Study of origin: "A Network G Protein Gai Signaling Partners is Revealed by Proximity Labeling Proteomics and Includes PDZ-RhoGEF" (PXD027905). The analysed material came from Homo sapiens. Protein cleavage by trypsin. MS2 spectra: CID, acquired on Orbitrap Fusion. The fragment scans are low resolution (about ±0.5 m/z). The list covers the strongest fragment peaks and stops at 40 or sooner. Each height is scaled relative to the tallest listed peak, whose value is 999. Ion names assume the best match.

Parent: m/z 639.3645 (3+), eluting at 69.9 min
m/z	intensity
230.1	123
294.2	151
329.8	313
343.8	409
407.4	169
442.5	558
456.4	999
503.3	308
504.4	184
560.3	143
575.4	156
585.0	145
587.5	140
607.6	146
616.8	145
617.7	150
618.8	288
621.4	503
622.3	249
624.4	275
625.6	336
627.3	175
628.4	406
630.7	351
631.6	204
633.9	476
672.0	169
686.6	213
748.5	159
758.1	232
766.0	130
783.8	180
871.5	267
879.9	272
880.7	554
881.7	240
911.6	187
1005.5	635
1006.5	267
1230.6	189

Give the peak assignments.
294.2	b1++
343.8	b2++
456.4	b4++
503.3	y4
585.0	b6++
587.5	b1
628.4	b7++
672.0	b8++
686.6	b2
748.5	y7
758.1	b10++
871.5	b12++
911.6	b4
1005.5	y9
1006.5	y9 isotope
1230.6	y11

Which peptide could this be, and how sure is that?
  (tmt)-K(tmt)VPQPC(cam)SSATLNR [99%]